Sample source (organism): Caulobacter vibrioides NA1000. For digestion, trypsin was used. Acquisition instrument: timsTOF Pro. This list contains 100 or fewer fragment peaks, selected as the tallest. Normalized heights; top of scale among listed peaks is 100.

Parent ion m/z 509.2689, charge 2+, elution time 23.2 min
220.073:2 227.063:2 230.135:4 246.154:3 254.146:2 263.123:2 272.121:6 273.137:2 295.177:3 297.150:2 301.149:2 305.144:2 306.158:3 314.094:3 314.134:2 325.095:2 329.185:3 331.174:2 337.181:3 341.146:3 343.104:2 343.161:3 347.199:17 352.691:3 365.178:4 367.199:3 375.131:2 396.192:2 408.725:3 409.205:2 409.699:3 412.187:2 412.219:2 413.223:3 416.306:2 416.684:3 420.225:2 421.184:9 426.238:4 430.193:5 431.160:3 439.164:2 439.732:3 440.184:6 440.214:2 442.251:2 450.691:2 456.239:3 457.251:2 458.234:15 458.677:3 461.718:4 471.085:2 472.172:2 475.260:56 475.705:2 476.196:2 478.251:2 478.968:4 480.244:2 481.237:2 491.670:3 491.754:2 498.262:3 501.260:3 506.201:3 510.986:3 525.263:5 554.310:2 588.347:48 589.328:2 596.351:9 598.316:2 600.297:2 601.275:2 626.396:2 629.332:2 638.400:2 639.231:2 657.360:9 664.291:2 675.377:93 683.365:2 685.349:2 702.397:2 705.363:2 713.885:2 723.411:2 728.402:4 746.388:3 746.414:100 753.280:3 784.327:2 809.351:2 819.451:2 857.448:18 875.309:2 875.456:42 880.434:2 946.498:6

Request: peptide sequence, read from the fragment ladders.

Neutral precursor mass: 1016.523 Da, from m/z 509.2689 at charge 2+.

y ladder, starting at 19.018 for water plus a proton, read from the C-terminus:
y2 246.154: +227.136 = a gap that fits A + R, or L/I + N, or Q + V (order open)
y3 347.199: +101.045 = T
y4 475.260: +128.061 = Q
y5 588.347: +113.087 = L/I
y6 675.377: +87.030 = S
y7 746.414: +71.037 = A
y8 875.456: +129.042 = E
y9 946.498: +71.042 = A
End of the y ladder to MH+: 71.03 = A

Start at 1.007 (a proton) and follow the b series from the N-terminus:
b ion 272.121: +271.114 = a gap that fits D + R (order open)
b ion 343.161: +71.040 = A
b ion 430.193: +87.032 = S

These steps get as far as AAEASLQT<gap 227.136>, leaving the gaps open. Each L may be isoleucine.

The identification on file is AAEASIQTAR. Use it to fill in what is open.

- AR: calculated 227.138, observed 227.136
Peptide mass: 1016.525 Da (calculated).

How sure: 99%
Fragment assignments: 246.154: y2 | 272.121: b3 | 301.149: int. QTA | 329.185: y6-H2O++ | 343.161: b4 | 347.199: y3 | 412.187: b5-H2O | 430.193: b5 | 457.251: y4-H2O | 458.234: y4-NH3 | 475.260: y4 | 525.263: b6-H2O | 588.347: y5 | 657.360: y6-H2O | 675.377: y6 | 728.402: y7-H2O | 746.414: y7 | 857.448: y8-H2O | 875.456: y8 | 946.498: y9